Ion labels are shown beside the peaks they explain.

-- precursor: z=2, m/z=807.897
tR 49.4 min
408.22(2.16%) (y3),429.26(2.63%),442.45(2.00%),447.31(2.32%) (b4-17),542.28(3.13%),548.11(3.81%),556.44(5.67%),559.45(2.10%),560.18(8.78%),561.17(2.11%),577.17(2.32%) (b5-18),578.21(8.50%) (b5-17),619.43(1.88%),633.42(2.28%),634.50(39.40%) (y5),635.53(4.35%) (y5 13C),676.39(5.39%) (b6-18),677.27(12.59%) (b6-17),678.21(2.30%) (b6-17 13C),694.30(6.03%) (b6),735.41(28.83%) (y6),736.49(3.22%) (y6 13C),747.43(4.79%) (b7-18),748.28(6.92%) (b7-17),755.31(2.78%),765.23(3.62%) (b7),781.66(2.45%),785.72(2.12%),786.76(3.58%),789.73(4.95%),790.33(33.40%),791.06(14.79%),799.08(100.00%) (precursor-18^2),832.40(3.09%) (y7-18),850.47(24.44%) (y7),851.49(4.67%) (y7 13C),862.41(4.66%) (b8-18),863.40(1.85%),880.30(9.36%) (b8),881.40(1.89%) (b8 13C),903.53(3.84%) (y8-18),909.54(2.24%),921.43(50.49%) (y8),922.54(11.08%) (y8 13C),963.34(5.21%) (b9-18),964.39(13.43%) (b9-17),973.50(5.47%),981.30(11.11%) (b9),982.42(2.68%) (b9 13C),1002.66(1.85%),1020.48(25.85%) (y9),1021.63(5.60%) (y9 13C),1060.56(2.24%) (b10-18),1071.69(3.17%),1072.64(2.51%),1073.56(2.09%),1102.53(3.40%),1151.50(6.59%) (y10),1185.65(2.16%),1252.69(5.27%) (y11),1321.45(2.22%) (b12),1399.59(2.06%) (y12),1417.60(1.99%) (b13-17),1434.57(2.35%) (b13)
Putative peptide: QSFTMVADTPENLR[Label:13C(6)]
Assignment confidence: 99%
Intensity explained: 78%
Protein: LIM and SH3 domain protein 1 (Lasp1, Q61792)
Location: 60-73
Precursor neutral mass: 1613.779 Da
Order not fixed by the main ion series: Q1-S2, P10-E11

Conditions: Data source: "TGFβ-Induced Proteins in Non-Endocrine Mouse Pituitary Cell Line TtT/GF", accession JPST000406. Sample organism: Mus musculus. Sample conditions: strain: TtT/GF; material: cultured cells; silac mix: vehicle (light) and SB431542 TGFβ receptor I inhibitor (heavy); fraction: fraction 3. Protease: trypsin. Source instrument: LTQ Orbitrap. The fragment scans are low resolution (about ±0.5 m/z).